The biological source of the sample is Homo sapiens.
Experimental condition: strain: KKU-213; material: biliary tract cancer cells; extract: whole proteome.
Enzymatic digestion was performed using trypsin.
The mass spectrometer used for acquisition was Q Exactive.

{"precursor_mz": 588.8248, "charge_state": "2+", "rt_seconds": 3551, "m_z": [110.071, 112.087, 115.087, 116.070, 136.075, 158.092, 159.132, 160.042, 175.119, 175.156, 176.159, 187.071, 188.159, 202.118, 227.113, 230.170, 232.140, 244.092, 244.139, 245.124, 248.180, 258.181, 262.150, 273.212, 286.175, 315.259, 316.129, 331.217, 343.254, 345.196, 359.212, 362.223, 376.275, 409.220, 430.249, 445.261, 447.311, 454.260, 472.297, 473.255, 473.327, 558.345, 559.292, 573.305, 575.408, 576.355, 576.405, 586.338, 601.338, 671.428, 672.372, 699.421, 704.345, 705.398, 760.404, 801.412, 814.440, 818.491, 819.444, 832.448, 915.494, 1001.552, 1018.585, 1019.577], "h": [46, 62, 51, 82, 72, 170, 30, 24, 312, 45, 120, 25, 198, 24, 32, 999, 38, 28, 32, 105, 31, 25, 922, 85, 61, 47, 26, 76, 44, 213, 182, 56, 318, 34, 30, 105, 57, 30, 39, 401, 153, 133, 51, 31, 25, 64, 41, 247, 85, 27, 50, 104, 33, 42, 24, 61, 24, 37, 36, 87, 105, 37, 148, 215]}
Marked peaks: 175.119 -> y1 +R, 262.150 -> y2 +S, 832.448 -> y7, 345.196 -> b1 +[+229.1629]-D, 473.255 -> b2 +Q, 586.338 -> b3 +I, 699.421 -> b4 +L, 915.494 -> b6 +TD, 158.092 -> y1-NH3, 244.139 -> y2-H2O, 245.124 -> y2-NH3, 814.440 -> y7-H2O, 445.261 -> a2, 558.345 -> a3, 671.428 -> a4, 112.087 -> imm. R-NH3, 230.170 -> cleaved tag
ID: [+229.1629]-DQILTDSR
Conf.: high
Molecular formula: C46[13C]4H86N13[15N]O18
Calculated mass: 1175.6349 Da
Intensity explained: 57%
Backbone bonds with an ion: 6 of 7
From protein: WASH complex subunit 5 (WASHC5, Q12768)
Residues: 397-404
Organism: Homo sapiens
Order not fixed by the main ion series: T5-D6